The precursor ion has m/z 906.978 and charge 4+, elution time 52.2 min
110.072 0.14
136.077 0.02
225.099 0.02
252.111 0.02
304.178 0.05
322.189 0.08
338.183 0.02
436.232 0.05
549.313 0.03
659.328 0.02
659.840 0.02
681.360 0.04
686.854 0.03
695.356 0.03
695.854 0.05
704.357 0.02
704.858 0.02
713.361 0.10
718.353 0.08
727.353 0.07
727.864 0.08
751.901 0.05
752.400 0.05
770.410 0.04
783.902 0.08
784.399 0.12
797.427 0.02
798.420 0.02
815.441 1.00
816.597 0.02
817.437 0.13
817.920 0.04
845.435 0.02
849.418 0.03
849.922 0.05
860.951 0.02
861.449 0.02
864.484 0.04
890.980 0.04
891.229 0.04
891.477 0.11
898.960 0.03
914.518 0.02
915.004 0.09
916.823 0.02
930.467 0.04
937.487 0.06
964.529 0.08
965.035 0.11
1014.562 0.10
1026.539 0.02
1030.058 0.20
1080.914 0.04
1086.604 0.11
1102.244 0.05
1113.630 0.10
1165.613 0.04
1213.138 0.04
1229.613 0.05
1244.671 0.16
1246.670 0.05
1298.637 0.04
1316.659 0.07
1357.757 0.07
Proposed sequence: AIHNIFRM[+15.9949]TESHLMVTSQSLRLIDPQTQVSR
Probability correct: 90%
Calculated mass: 3623.8665 Da
Source protein: DCC-interacting protein 13-beta (APPL2, Q8NEU8)
Protein positions: 525-555
Taxon: Homo sapiens
Matched peaks: 815.44 -> y7, 930.47 -> y8, 864.48 -> y15^2, 915.00 -> y16^2, 964.53 -> y17^2, 1030.06 -> y18^2, 1086.60 -> y19^2, 770.41 -> y20^3, 860.95 -> y29^4, 322.19 -> b3, 436.23 -> b4, 549.31 -> b5, 1229.61 -> b10, 1316.66 -> b11, 727.35 -> b12^2, 783.90 -> b13^2, 849.42 -> b14^2, 898.96 -> b15^2, 861.45 -> b22^3, 937.49 -> b24^3, 797.43 -> y7-H2O, 798.42 -> y7-NH3, 1026.54 -> y9-NH3, 304.18 -> b3-H2O, 1165.61 -> b10-CH4SO, 1298.64 -> b11-H2O, 718.35 -> b12-H2O^2, 890.98 -> p-CH4SO^4, 225.10 -> internal SH, 252.11 -> internal HN, 338.18 -> internal SHL, 110.07 -> imm. H, 784.40 -> b13^2 M+1, 849.92 -> b14^2 M+1, 891.23 -> p-CH4SO^4 M+1, 891.48 -> p-CH4SO^4 M+2, 965.04 -> y17^2 M+1

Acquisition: The sample material stems from Homo sapiens. Protease used: trypsin. Fragmentation was carried out by HCD.